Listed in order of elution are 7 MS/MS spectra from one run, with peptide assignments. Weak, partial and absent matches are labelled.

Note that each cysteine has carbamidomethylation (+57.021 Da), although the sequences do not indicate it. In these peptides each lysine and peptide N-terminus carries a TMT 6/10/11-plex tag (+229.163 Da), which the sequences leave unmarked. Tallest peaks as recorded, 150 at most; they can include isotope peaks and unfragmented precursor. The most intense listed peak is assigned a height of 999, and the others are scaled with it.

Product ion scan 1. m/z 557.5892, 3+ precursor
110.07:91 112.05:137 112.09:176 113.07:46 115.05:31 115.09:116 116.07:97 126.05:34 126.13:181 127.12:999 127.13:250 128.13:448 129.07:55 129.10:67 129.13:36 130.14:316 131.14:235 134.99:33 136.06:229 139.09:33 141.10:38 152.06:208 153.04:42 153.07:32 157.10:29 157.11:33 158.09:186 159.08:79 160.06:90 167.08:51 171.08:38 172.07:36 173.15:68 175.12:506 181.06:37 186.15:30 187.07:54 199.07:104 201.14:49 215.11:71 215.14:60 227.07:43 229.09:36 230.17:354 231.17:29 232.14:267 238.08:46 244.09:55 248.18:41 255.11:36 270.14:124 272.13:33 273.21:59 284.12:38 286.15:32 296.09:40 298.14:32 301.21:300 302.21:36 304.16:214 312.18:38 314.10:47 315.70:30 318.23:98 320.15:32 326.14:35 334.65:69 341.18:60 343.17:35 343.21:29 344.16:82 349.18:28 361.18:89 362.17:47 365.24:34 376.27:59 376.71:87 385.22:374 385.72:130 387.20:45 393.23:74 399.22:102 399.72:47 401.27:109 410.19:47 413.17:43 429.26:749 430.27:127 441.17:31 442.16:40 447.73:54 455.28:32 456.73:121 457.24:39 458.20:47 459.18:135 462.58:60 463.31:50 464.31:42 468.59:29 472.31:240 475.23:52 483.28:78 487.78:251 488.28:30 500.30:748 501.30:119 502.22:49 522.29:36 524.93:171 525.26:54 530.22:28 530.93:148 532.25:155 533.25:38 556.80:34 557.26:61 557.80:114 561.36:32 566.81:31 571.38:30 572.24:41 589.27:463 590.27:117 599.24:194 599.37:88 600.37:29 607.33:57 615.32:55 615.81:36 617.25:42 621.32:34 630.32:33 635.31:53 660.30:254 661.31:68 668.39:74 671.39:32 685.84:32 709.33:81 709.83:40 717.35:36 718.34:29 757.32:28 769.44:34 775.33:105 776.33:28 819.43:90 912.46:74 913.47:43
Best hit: AQAVS[Phospho]EDAGGNEGR as its M+1 isotope
Probability correct: 0.99
Chemical formula: C60[13C]4H106N20[15N]O29P
Calculated monoisotopic mass: 1668.7307 Da
Explained intensity: 58%
Protein: Eukaryotic translation initiation factor 3 subunit B (EIF3B, P55884)
Location: 121-134
Protein's organism: Homo sapiens
Neutral mass: 1669.746 Da (M+1 peak)
Matched peaks:
  127.12 reporter
  429.26 b2
  500.30 b3
  175.12 y1
  589.27 y6
  128.13 reporter
  230.17 cleaved tag
  130.14 reporter
  301.21 b1
  232.14 y2
  660.30 y7
  127.13 reporter
  472.31 a3
  131.14 reporter
  158.09 y1-NH3
  126.13 reporter
  112.09 immonium R-NH3
  532.25 y5
  430.27 b2 13C
  501.30 b3 13C
  590.27 y6 13C
  401.27 a2
  775.33 y8
  361.18 y3
  599.37 b4
  344.16 y3-NH3
  159.08 internal DA-CO
  483.28 b3-NH3
  912.46 b7-H3PO4
  668.39 b5-H3PO4
  215.11 y2-NH3
  661.31 y7 13C
  273.21 a1
  244.09 internal NE
  129.07 internal AG
  187.07 internal DA
  475.23 y4
  458.20 y4-NH3
  913.47 b7-H3PO4 13C
  572.24 y6-NH3
  533.25 y5 13C
  129.13 reporter
  172.07 internal GN
  229.09 internal GGN
  302.21 b1 13C
  343.17 y3-H2O
  157.11 y1-H2O
  115.05 internal GG
  571.38 a4
  231.17 cleaved tag 13C
  600.37 b4 13C
  776.33 y8 13C
  757.32 y8-H2O

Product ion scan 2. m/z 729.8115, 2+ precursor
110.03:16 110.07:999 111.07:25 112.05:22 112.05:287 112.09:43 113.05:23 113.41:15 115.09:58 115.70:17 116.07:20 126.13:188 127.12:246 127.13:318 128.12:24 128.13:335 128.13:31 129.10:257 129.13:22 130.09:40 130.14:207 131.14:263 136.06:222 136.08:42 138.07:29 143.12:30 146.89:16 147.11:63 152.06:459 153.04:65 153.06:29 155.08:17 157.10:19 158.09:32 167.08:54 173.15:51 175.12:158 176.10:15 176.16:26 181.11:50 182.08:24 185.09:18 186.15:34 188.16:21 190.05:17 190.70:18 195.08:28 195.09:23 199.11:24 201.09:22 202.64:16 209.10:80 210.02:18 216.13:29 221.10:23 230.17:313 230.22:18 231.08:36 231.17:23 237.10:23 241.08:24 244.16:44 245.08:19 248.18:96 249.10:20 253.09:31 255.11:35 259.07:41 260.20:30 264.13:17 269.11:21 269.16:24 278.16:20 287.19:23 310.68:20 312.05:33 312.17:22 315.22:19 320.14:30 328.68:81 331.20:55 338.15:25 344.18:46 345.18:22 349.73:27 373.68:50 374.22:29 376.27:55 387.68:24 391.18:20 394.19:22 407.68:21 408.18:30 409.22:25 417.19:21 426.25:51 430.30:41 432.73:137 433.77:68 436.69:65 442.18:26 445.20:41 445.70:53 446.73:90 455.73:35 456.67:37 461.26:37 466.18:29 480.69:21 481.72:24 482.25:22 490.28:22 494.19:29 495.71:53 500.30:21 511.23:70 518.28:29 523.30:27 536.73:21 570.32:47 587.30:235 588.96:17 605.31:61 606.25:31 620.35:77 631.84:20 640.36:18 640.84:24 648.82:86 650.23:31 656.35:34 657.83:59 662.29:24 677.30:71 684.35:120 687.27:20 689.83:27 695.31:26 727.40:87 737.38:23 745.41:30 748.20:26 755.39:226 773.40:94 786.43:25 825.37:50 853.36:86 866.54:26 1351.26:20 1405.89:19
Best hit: GSSGS[Phospho]PAHAESY
Probability correct: 0.98
Chemical formula: C55[13C]4H89N15[15N]O25P
Calculated monoisotopic mass: 1457.6027 Da
Explained intensity: 44%
Protein: Fos-related antigen 2 (FOSL2, P15408)
Location: 15-26
Protein's organism: Homo sapiens
Neutral mass: 1457.608 Da
Matched peaks:
  110.07 immonium H
  128.13 reporter
  127.13 reporter
  230.17 cleaved tag
  131.14 reporter
  127.12 reporter
  587.30 b5-H3PO4
  755.39 b7-H3PO4
  130.14 reporter
  126.13 reporter
  684.35 b6-H3PO4
  446.73 b8-H3PO4++
  853.36 b7
  495.71 b8++
  825.37 a7
  136.08 immonium Y
  461.26 b3
  128.13 reporter
  606.25 y5
  320.14 internal HAE-H2O
  518.28 b4
  374.22 b2
  338.15 internal HAE
  111.07 immonium H 13C
  128.12 reporter
  182.08 y1
  287.19 b1
  231.17 cleaved tag 13C
  490.28 a4
  129.13 reporter
  482.25 b9-H3PO4++
  269.11 y2

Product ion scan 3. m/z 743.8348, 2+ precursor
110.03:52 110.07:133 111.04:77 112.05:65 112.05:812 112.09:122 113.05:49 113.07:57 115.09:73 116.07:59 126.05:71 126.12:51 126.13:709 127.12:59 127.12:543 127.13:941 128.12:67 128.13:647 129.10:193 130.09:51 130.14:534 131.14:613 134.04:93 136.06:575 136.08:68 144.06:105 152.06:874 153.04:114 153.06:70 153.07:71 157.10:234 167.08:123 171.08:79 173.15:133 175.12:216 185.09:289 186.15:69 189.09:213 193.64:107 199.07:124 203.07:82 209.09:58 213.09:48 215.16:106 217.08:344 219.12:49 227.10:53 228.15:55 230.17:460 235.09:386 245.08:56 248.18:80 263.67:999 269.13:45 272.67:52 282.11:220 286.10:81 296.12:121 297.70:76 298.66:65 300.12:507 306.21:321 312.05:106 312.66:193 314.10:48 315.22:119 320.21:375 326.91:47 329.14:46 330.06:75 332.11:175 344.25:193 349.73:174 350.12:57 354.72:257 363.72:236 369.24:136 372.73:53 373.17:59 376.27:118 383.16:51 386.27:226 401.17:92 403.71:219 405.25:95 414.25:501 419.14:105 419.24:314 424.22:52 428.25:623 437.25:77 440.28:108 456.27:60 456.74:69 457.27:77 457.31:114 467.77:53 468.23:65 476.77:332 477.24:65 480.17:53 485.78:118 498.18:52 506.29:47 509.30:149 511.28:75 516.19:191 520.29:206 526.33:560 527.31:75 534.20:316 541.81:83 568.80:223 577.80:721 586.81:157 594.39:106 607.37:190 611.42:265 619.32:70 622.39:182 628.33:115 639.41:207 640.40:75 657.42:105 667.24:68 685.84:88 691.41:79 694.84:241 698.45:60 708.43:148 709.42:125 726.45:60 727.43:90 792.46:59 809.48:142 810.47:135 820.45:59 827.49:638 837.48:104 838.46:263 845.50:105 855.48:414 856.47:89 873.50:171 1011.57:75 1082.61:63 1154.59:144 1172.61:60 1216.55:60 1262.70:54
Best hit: RASISEPS[Phospho]DTD
Probability correct: 0.50
Other contenders: RAS[Phospho]ISEPSDTD (0.40); RASIS[Phospho]EPSDTD (0.10)
The site of the modification is ambiguous.
Protein: Serine/threonine-protein kinase 11-interacting protein (STK11IP, Q8N1F8)
Location: 385-395
Protein's organism: Homo sapiens
Neutral mass: 1485.655 Da
Matched peaks (best match):
  127.13 reporter
  577.80 b9-H3PO4++
  126.13 reporter
  128.13 reporter
  428.25 b6-H2O++
  131.14 reporter
  526.33 b3-H2O
  127.12 reporter
  130.14 reporter
  230.17 cleaved tag
  855.48 b6-H2O
  235.09 y2
  217.08 y2-H2O
  476.77 b7-H2O++
  694.84 parent-H3PO4++
  363.72 b5-H2O++
  386.27 b1
  639.41 b4-H2O
  520.29 b8-H3PO4++
  516.19 y5-H3PO4
  332.11 y3-H2O
  873.50 b6
  1154.59 b9-H3PO4
  112.09 immonium R-NH3
  485.78 b7++
  628.33 b10-H3PO4++
  457.31 b2
  440.28 b2-NH3
  419.14 y4-H3PO4
  657.42 b4
  845.50 a6
  134.04 y1
  727.43 b5-NH3
  856.47 b6-NH3
  437.25 b6++
  527.31 b3-NH3
  640.40 b4-NH3
  128.12 reporter
  726.45 b5-H2O
  127.12 reporter
  350.12 y3
  372.73 b5++
  126.12 reporter

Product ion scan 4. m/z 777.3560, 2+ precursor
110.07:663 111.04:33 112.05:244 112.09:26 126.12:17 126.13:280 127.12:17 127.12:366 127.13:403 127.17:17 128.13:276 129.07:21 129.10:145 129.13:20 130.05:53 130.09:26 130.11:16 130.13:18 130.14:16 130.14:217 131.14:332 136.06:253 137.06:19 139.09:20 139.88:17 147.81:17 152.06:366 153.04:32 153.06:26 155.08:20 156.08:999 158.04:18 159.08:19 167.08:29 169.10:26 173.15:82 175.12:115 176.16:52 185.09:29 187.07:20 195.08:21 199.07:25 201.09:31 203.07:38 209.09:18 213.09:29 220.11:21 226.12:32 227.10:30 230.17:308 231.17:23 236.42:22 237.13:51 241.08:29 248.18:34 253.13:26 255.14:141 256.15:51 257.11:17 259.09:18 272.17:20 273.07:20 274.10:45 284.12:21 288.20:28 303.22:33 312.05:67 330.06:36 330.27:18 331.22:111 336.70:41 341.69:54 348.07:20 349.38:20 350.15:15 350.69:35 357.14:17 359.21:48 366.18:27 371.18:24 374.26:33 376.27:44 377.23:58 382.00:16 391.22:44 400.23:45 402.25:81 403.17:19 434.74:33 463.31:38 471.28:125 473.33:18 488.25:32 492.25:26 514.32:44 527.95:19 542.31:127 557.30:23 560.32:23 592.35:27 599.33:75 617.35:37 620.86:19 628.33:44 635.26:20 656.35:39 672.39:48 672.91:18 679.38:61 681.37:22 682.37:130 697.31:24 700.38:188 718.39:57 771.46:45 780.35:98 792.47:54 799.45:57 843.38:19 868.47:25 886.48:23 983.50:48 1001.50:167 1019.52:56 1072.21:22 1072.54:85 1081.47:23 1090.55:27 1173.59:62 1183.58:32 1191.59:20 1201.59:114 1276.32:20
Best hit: TAS[Phospho]AGTVSDAEVH
Probability correct: 0.95
Chemical formula: C58[13C]4H102N16[15N]O27P
Calculated monoisotopic mass: 1552.6973 Da
Explained intensity: 59%
Protein: Ras-associated and pleckstrin homology domains-containing protein 1 (RAPH1, Q70E73)
Location: 190-202
Protein's organism: Homo sapiens
Neutral mass: 1552.697 Da
Matched peaks:
  156.08 y1
  110.07 immonium H
  127.13 reporter
  127.12 reporter
  131.14 reporter
  230.17 cleaved tag
  126.13 reporter
  128.13 reporter
  130.14 reporter
  700.38 b6-H3PO4
  1001.50 b9-H3PO4
  255.14 y2
  542.31 b4-H3PO4
  471.28 b3-H3PO4
  1201.59 b11-H3PO4
  331.22 b1
  780.35 b6-H2O
  1072.54 b10-H3PO4
  402.25 b2
  599.33 b5-H3PO4
  799.45 b7-H3PO4
  256.15 y2 13C
  237.13 y2-H2O
  274.10 internal SDA
  203.07 internal SD
  303.22 a1
  374.26 a2
  201.09 internal AE
  366.18 y3-H2O
  697.31 b5
  1081.47 b9-H2O
  231.17 cleaved tag 13C
  886.48 b8-H3PO4
  129.07 internal AG
  187.07 internal DA
  129.13 reporter
  159.08 internal GT
  130.13 reporter
  126.12 reporter
  130.14 reporter

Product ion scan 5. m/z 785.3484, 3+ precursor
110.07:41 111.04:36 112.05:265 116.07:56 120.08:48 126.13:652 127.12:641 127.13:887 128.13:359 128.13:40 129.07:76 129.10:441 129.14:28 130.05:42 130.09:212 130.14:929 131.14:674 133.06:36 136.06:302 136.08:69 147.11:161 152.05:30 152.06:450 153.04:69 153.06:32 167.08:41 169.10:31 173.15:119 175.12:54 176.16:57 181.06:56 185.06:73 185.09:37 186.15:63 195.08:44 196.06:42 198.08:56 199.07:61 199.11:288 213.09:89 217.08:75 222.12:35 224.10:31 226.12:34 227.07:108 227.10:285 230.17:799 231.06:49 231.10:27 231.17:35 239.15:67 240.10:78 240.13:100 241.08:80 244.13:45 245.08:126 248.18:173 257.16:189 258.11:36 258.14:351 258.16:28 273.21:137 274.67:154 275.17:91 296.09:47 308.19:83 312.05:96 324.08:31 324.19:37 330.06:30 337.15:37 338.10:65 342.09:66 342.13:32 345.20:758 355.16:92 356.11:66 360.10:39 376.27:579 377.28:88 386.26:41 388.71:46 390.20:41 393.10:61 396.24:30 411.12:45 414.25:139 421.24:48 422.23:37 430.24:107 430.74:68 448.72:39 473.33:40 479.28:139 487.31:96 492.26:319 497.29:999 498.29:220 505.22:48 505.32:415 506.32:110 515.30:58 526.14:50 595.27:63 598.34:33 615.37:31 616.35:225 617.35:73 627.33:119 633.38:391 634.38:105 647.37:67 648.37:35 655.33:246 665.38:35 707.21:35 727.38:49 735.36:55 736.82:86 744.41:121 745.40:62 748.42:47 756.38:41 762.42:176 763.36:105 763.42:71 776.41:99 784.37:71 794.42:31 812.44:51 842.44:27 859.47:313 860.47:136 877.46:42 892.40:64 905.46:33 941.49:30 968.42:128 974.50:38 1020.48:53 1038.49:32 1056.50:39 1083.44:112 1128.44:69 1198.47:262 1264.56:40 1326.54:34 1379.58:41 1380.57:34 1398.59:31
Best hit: PST[Phospho]PAEEDEDDPEQEK
Probability correct: 0.95
Chemical formula: C89[13C]8H151N20[15N]2O43P
Calculated monoisotopic mass: 2353.0252 Da
Explained intensity: 51%
Protein: Histone-lysine N-methyltransferase SETD1A (SETD1A, O15047)
Location: 914-929
Protein's organism: Homo sapiens
Neutral mass: 2353.023 Da
Matched peaks:
  497.29 b3-H3PO4
  130.14 reporter
  127.13 reporter
  230.17 cleaved tag
  131.14 reporter
  126.13 reporter
  127.12 reporter
  376.27 y1
  505.32 y2
  633.38 y3
  128.13 reporter
  859.47 y5
  616.35 y3-NH3
  498.29 b3-H3PO4 13C
  762.42 y4
  414.25 b2
  860.47 y5 13C
  744.41 y4-H2O
  506.32 y2 13C
  430.24 y5++
  634.38 y3 13C
  763.36 b5
  487.31 y2-H2O
  355.16 internal PEQ
  377.28 y1 13C
  308.19 y3-H2O++
  617.35 y3-NH3 13C
  763.42 y4 13C
  430.74 y5++ 13C
  342.09 internal DED-H2O
  892.40 b6
  595.27 b3
  735.36 a5
  421.24 y5-H2O++
  386.26 a2
  128.13 reporter
  360.10 internal DED
  974.50 y6
  337.15 internal PEQ-H2O
  231.17 cleaved tag 13C
  665.38 b5-H3PO4
  342.13 internal DPE
  1038.49 b8-H3PO4
  794.42 b6-H3PO4
  615.37 y3-H2O
  396.24 b2-H2O
  129.14 reporter
  842.44 y5-NH3

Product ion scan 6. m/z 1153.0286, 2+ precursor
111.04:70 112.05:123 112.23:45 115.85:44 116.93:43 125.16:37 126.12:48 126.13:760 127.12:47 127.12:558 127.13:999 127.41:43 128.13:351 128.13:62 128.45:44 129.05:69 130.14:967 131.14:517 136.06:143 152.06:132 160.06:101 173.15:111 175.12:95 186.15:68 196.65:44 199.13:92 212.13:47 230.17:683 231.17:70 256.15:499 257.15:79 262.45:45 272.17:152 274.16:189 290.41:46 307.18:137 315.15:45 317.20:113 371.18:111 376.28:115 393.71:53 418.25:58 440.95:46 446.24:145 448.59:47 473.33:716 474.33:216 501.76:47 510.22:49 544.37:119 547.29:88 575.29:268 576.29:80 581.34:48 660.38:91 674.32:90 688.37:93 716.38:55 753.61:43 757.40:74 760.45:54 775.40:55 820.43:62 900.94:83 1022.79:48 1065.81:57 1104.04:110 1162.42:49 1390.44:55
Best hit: SEEISES[Phospho]ESEETN[Deamidated]APK
Probability correct: 0.35
Other contenders: SEEISES[Phospho]ESEETNAPK as its M+1 isotope (0.25); SEEISESESEET[Phospho]NAPK as its M+1 isotope (0.15); SEEISESES[Phospho]EETNAPK as its M+1 isotope (0.10)
Protein: Atrophin-1 (ATN1, P54259)
Location: 73-88
Protein's organism: Homo sapiens
Neutral mass: 2304.043 Da
Matched peaks (best match):
  127.13 reporter
  130.14 reporter
  126.13 reporter
  473.33 y2
  230.17 cleaved tag
  127.12 reporter
  131.14 reporter
  128.13 reporter
  575.29 b3
  474.33 y2 13C
  446.24 b2
  544.37 y3
  376.28 y1
  317.20 b1
  1104.04 parent-H3PO4++
  688.37 b4
  660.38 a4
  547.29 a3
  576.29 b3 13C
  757.40 b5-H2O
  231.17 cleaved tag 13C
  128.13 reporter
  418.25 a2
  775.40 b5
  126.12 reporter
  127.12 reporter

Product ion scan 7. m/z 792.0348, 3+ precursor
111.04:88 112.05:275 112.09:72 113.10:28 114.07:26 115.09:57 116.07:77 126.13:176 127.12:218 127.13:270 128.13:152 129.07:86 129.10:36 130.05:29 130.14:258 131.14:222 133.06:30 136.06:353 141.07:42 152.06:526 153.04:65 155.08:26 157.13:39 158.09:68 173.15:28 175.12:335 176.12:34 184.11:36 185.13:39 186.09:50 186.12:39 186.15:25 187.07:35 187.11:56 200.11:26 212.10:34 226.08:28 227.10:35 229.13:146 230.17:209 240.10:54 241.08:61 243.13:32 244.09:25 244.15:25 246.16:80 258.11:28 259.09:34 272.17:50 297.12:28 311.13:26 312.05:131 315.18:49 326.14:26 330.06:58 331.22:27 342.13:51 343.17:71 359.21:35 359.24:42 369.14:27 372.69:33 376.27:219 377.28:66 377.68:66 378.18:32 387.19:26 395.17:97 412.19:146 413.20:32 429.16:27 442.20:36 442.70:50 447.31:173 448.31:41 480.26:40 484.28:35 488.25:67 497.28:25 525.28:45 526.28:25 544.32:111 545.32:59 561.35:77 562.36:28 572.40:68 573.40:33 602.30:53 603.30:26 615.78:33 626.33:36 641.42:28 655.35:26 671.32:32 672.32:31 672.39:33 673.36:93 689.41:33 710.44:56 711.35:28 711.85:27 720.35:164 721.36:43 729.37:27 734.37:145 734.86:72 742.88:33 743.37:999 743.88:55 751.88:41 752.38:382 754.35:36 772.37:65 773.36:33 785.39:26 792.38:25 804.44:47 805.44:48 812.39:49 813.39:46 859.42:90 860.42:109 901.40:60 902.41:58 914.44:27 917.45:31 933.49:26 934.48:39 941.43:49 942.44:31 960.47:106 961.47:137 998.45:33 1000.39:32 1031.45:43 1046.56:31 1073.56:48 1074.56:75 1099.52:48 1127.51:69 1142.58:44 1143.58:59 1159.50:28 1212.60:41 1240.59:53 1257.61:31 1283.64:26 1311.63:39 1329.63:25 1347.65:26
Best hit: EENS[Phospho]TEEQALEDQNAK as its M+1 isotope
Probability correct: 0.60
Other contenders: EENST[Phospho]EEQALEDQNAK as its M+1 isotope (0.30); EENS[Phospho]TEEQ[Deamidated]ALEDQNAK (0.10)
Protein: Something about silencing protein 10 (UTP3, Q9NQZ2)
Location: 393-408
Protein's organism: Homo sapiens
Neutral mass: 2373.083 Da (M+1 peak)
Matched peaks (best match):
  743.37 y11-H2O++
  752.38 y11++
  127.13 reporter
  130.14 reporter
  131.14 reporter
  376.27 y1
  127.12 reporter
  230.17 cleaved tag
  126.13 reporter
  447.31 y2
  128.13 reporter
  561.35 y3
  488.25 b2
  377.28 y1 13C
  772.37 b5-H3PO4
  901.40 b6-H3PO4
  902.41 b6-H3PO4 13C
  743.88 y11-H2O++ 13C
  602.30 b3
  805.44 y5 13C
  804.44 y5
  448.31 y2 13C
  359.21 b1
  773.36 b5-H3PO4 13C
  689.41 y4
  672.39 y4-NH3
  671.32 b4-H3PO4
  672.32 b4-H3PO4 13C
  1046.56 y7
  562.36 y3 13C
  331.22 a1
  603.30 b3 13C
  933.49 y6

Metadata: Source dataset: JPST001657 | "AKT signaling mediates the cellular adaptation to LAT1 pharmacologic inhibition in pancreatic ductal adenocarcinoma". The specimen is from Homo sapiens. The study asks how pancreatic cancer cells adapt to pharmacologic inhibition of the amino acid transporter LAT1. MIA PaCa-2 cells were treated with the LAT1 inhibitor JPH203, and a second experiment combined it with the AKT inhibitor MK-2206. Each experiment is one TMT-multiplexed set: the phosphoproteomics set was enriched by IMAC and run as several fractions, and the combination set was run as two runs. Enzyme: trypsin. The instrument in this experiment was Q Exactive.